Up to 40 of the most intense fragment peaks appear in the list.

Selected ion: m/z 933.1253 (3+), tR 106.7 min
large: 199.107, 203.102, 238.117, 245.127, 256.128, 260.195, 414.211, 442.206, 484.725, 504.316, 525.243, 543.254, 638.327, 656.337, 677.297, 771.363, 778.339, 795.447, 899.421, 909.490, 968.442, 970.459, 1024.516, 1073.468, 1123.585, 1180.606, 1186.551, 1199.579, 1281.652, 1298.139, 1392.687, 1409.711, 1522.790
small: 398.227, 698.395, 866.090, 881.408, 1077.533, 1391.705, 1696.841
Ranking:
#1 TTPTGWTLDQC(pam)IQTGVDNPGHPFIK 90%
PTMs: propionamide on C11; Calculated monoisotopic mass: 2796.3541 Da; Precursor mass error: -0.0 ppm; Explained intensity: 77%; Bond coverage: 15 of 24; Organism: Homo sapiens
What each peak is:
| m/z | ion |
|---|---|
| 260.20 | y2 |
| 504.32 | y4 |
| 698.40 | y6 |
| 795.45 | y7 |
| 398.23 | y7++ |
| 909.49 | y8 |
| 1024.52 | y9 |
| 1123.59 | y10 |
| 1180.61 | y11 |
| 1281.65 | y12 |
| 1409.71 | y13 |
| 1522.79 | y14 |
| 1696.84 | y15 |
| 970.46 | y17++ |
| 1077.53 | y19++ |
| 1298.14 | y23++ |
| 203.10 | b2 |
| 1391.71 | y13-H2O |
| 1392.69 | y13-NH3 |
| 199.11 | int. TP |
| 238.12 | int. PTG-H2O |
| 245.13 | int. PF |
| 256.13 | int. PTG |
| 442.21 | int. PTGW |
| 543.25 | int. PTGWT |
| 656.34 | int. PTGWTL |

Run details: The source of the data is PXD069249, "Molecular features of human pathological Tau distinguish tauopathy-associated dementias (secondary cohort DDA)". The sample material stems from Homo sapiens. Peptides were produced with trypsin as the protease. Instrument used: Q Exactive HF. Fragmentation used: HCD.